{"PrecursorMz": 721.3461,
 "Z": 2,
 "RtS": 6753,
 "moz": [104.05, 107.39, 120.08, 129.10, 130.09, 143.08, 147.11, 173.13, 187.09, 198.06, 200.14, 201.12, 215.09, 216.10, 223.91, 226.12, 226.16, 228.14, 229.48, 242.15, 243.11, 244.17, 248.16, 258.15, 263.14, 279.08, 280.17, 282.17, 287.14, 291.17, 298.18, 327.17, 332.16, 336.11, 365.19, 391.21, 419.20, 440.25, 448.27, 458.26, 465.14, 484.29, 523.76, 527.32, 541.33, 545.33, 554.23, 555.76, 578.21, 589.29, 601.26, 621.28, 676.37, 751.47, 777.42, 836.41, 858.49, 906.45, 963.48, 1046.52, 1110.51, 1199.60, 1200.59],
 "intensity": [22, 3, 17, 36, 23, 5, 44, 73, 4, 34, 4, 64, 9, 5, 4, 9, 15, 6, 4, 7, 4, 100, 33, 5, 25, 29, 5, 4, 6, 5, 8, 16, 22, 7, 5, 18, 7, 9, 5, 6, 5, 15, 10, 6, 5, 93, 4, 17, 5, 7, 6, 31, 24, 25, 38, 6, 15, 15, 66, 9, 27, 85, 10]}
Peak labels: y1 +K = 147.11, y2 +T = 248.16, y4 +SI = 448.27, y5 +P = 545.33, y6 +M = 676.37, y7 +T = 777.42, y8 +E = 906.45, y9 +G = 963.48, y10 +M[Oxidation] = 1110.51, y10 2+ = 555.76, y11 2+ +M = 621.28, b2 +SL = 201.12, b3 +M = 332.16, y1-H2O = 129.10, y1-NH3 = 130.09, y5-H2O = 527.32, y10-CH4SO = 1046.52, y10-CH4SO 2+ = 523.76, y11-CH4SO 2+ = 589.29, b6-CH4SO = 601.26, a2 = 173.13, internal MM[Oxidation] = 279.08, internal PSI-H2O = 280.17, internal PSI = 298.18, internal MM[Oxidation]GE = 465.14, Imm-M = 104.05
Possible peptides:
1. SLMM[Oxidation]GETMPSITK (prob. 99%)
Modified residues: oxidation on M4; Chemical formula: C59H104N14O21S3; Mass error: +7.9 ppm; Matched intensity: 58%; Bond coverage: 10 of 12; Protein: Methylmalonate-semialdehyde/malonate-semialdehyde dehydrogenase [acylating], mitochondrial (ALDH6A1, Q02252); Observed mass: 1440.678 Da; Residues whose order the peaks leave open: S1-L2, S10-I11

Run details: Origin (species): Homo sapiens. Sample details: method: Q Exactive, LC-MS/MS. Fragmentation: HCD.